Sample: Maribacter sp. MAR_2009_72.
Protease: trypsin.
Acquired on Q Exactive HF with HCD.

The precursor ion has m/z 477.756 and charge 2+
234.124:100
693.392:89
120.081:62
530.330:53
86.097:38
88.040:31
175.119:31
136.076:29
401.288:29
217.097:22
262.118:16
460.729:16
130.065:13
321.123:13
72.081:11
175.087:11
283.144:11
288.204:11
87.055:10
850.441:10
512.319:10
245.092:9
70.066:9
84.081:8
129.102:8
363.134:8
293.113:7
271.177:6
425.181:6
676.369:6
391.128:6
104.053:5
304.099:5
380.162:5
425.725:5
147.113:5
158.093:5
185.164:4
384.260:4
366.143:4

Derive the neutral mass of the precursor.
953.497 Da, found by subtracting 1.00728 from the m/z and multiplying the difference by 2.

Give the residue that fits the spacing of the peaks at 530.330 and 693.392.
The gap amounts to 163.062; the matching residue is tyrosine (Y) at residue mass 163.063.

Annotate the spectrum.
86.097 L/I immonium, 87.055 a1, 120.081 F immonium, 136.076 Y immonium, 158.093 y1-NH3, 175.119 y1, 234.124 a2, 245.092 b2-NH3, 262.118 b2, 271.177 y2-NH3, 288.204 y2, 293.113 int YE, 384.260 y3-NH3, 401.288 y3, 425.181 b3, 512.319 y4-H2O, 530.330 y4, 676.369 y5-NH3, 693.392 y5

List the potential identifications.
NFYELLR
Probability: 99%
Could also be: none found

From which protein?
Alkyl hydroperoxide reductase subunit AhpC (Peroxiredoxin) (SAMN05192545_2295, A0ABY0UM55, Maribacter dokdonensis), residues 147 to 153; the same sequence is also encoded elsewhere (other genes: 3).

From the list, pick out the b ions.
b2 and b3.